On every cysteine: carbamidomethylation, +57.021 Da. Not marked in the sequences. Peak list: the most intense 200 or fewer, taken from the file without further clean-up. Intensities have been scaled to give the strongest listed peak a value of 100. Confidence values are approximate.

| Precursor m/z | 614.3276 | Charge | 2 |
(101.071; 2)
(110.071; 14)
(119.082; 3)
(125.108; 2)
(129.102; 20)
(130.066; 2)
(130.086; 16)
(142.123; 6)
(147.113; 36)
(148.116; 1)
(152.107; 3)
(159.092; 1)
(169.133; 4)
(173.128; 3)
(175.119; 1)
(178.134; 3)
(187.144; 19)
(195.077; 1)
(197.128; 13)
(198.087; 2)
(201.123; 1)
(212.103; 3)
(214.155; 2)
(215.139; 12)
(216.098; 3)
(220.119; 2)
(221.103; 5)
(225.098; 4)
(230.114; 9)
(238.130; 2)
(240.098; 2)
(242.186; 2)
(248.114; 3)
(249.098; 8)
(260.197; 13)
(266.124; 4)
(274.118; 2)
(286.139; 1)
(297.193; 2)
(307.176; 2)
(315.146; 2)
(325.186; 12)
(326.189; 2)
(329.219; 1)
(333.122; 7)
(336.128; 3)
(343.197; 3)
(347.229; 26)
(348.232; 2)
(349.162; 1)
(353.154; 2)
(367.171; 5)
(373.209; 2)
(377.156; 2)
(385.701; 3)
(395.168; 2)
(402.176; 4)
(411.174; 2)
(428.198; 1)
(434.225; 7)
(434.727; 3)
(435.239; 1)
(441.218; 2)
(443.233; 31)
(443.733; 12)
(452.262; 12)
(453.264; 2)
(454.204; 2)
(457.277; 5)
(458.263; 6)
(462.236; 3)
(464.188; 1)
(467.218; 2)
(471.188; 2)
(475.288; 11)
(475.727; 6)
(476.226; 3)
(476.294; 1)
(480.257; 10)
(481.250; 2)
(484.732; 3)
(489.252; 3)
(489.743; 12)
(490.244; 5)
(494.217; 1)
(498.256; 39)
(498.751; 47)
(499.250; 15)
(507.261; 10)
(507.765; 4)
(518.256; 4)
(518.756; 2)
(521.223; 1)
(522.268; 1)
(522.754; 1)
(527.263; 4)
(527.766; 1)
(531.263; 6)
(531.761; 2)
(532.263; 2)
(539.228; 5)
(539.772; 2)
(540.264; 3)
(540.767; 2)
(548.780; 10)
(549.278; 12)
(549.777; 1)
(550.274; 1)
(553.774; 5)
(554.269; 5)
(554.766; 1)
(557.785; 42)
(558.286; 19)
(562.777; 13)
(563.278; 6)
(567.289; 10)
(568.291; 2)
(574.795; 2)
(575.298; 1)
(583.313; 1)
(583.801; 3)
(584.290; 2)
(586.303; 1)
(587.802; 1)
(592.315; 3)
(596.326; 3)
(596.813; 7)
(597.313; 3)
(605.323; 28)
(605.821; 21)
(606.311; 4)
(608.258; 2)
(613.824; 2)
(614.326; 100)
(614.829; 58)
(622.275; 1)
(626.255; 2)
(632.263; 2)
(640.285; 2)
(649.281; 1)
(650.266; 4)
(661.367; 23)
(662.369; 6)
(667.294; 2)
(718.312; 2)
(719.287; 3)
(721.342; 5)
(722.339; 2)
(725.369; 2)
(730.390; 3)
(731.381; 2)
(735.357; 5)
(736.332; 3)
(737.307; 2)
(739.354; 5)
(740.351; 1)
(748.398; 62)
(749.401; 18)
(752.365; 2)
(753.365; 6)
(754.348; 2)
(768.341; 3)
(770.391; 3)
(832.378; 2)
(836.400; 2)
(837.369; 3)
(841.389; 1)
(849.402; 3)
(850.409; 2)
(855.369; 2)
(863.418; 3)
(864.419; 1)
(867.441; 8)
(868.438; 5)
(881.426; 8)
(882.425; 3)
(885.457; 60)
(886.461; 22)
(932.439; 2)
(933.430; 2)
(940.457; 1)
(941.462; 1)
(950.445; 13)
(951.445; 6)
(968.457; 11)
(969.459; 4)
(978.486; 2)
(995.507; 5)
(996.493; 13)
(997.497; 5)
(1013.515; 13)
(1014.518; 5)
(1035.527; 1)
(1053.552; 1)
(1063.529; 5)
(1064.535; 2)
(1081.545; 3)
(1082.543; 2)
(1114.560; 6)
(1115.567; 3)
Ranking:
1. LTQHSWQSLK - 99%
Chemical formula: C55H86N16O16; Calculated mass: 1226.6408 Da
Peak identities: immonium Q = 101.07; immonium H = 110.07; y1-H2O = 129.10; y1-NH3 = 130.09; y1 = 147.11; y1 M+1 = 148.12; immonium W = 159.09; int SL-CO = 173.13; a2 = 187.14; b2-H2O = 197.13; int QS-H2O = 198.09; int SL = 201.12; int TQ-H2O = 212.10; b2 = 215.14; int QS = 216.10; int HS = 225.10; int TQ = 230.11; int QH-CO = 238.13; y2-H2O = 242.19; y2 = 260.20; int QH = 266.12; int SW = 274.12; int WQ = 315.15; b3-H2O = 325.19; b3-H2O M+1 = 326.19; y3-H2O = 329.22; b3 = 343.20; y3 = 347.23; y3 M+1 = 348.23; int TQH-H2O = 349.16; int QHS = 353.15; int TQH = 367.17; int SWQ = 402.18; y7-H2O++ = 434.23; y7-H2O++ M+1 = 434.73; b7++ = 441.22; y7++ = 443.23; y7++ M+1 = 443.73; a4 = 452.26; a4 M+1 = 453.26; int TQHS = 454.20; y4-H2O = 457.28; y4-NH3 = 458.26; y4 = 475.29; b8-H2O++ = 475.73; b8-H2O++ M+1 = 476.23; y4 M+1 = 476.29; b4 = 480.26; b8++ = 484.73; y8-H2O++ = 498.26; y8-NH3++ = 498.75; y8-NH3++ M+1 = 499.25; y8++ = 507.26; y8++ M+1 = 507.77; y9-H2O++ = 548.78; b5-H2O = 549.28; y9++ = 557.79; y9++ M+1 = 558.29; b5 = 567.29; b5 M+1 = 568.29; precursor-H2O++ = 605.32; precursor-H2O++ M+1 = 605.82; precursor++ = 614.33; precursor++ M+1 = 614.83; y5 = 661.37; y5 M+1 = 662.37; a6 = 725.37; y6-H2O = 730.39; b6-H2O = 735.36; y6 = 748.40; y6 M+1 = 749.40; b6 = 753.37; b7-H2O = 863.42; b7-H2O M+1 = 864.42; y7-H2O = 867.44; y7-H2O M+1 = 868.44; b7 = 881.43; b7 M+1 = 882.43; y7 = 885.46; y7 M+1 = 886.46; a8 = 940.46; a8 M+1 = 941.46; b8-H2O = 950.45; b8-H2O M+1 = 951.45; b8 = 968.46; b8 M+1 = 969.46; y8-H2O = 995.51; y8-NH3 = 996.49; y8-NH3 M+1 = 997.50; y8 = 1013.52; y8 M+1 = 1014.52; a9 = 1053.55; b9-H2O = 1063.53; b9-H2O M+1 = 1064.54; b9 = 1081.55; b9 M+1 = 1082.54; y9 = 1114.56; y9 M+1 = 1115.57

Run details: Experimental condition: run type: standard. Fragmentation by HCD. Origin: chemical peptide synthesis.